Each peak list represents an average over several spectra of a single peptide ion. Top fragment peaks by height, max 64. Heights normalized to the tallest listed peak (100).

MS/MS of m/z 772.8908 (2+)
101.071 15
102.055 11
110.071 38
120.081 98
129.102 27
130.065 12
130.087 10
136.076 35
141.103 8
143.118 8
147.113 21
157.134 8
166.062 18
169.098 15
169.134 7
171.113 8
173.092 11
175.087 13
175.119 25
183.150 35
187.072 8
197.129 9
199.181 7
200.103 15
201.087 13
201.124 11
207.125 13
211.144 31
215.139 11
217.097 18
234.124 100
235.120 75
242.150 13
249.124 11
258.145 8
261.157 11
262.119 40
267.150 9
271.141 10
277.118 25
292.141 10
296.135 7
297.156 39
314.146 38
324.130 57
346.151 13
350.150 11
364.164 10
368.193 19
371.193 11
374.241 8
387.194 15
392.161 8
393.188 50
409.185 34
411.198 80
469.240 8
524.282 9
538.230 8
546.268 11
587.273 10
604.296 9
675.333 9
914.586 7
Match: NFFELEGIAIPHGT, probability 0.90
Chemical formula: C72H105N17O21
Matched intensity: 41%
Backbone bonds with an ion: 6 of 13
Taxon: Escherichia coli
Order taken from the database: N1-F2, L5-A9, H12-T14
Ions assigned:
- y1-H2O, 102.055
- imm H, 110.071
- imm F, 120.081
- a2, 234.124
- internal GIA, 242.150
- b2, 262.119
- internal PHG, 292.141
- y3-H2O, 296.135
- y3, 314.146
- internal EGIA, 371.193
- b3-NH3, 392.161
- y4-H2O, 393.188
- b3, 409.185
- y4, 411.198
- y5, 524.282
- b4, 538.230

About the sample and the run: Sample: Escherichia coli. The technique used to fragment the peptides was HCD.